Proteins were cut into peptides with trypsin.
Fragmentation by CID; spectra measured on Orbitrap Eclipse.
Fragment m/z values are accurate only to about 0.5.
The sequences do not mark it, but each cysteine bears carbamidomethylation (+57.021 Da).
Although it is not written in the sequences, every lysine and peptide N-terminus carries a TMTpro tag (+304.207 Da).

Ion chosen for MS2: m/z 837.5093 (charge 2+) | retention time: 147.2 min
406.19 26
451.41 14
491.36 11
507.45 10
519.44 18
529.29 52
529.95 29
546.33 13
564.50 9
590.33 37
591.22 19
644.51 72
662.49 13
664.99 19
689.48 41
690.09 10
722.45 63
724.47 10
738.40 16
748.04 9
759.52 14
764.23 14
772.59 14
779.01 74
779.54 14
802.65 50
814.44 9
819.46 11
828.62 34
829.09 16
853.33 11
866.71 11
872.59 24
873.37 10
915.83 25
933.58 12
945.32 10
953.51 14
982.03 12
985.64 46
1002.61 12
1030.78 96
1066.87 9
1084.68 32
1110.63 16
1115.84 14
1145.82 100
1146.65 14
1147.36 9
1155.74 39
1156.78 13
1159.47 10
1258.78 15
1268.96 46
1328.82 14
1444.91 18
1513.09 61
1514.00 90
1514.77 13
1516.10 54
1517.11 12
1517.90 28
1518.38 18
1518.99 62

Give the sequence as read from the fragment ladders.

The precursor at m/z 837.5093 with charge 2+ has a neutral mass of 1673.004 Da.

From the C-terminus, the y series, with water plus one proton (19.018) as its origin:
y ion 529.29: +510.27 = a gap of unknown composition
y ion 644.51: +115.22 = D
y ion 759.52: +115.01 = D
y ion 872.59: +113.07 = L/I
y ion 985.64: +113.05 = L/I
y ion 1084.68: +99.04 = V
y ion 1155.74: +71.06 = A
y ion 1268.96: +113.22 = L/I
From the final y ion to the full peptide (MH+): 405.05 = T with the terminal +304.21

b ions, from the N-terminus, starting at a proton (1.007):
b1 406.19: +405.18 = T with the terminal +304.21
b2 519.44: +113.25 = L/I
b3 590.33: +70.89 = A
b4 689.48: +99.15 = V
b5 802.65: +113.17 = L/I
b6 915.83: +113.18 = L/I
b7 1030.78: +114.95 = D
b8 1145.82: +115.04 = D
b9 1258.78: +112.96 = L/I
Going from the last b ion to the whole peptide (MH+ minus water): 397.22 = a gap of unknown composition

Sequence with mass gaps: TLAVLLDDL[397.22 Da]. Leu and Ile weigh the same, so both are written L.

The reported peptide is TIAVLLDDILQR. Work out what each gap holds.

397.22 = LQR (calculated 397.244)
Its calculated mass is 1673.005 Da, and the precursor gives 1673.004.

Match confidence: 99%
Annotated peaks:
1145.82 b_8+
1030.78 b_7+
644.51 y_5+
529.29 y_4+
802.65 b_5+
985.64 y_8+
1268.96 y_11+
689.48 b_4+
1155.74 y_10+
590.33 b_3+
828.62 p-H2O++
1084.68 y_9+
406.19 b_1+
915.83 b_6+
872.59 y_7+
591.22 b_3+ 13C
519.44 b_2+
1258.78 b_9+
759.52 y_6+
1146.65 b_8+ 13C
1156.78 y_10+ 13C
491.36 a_2+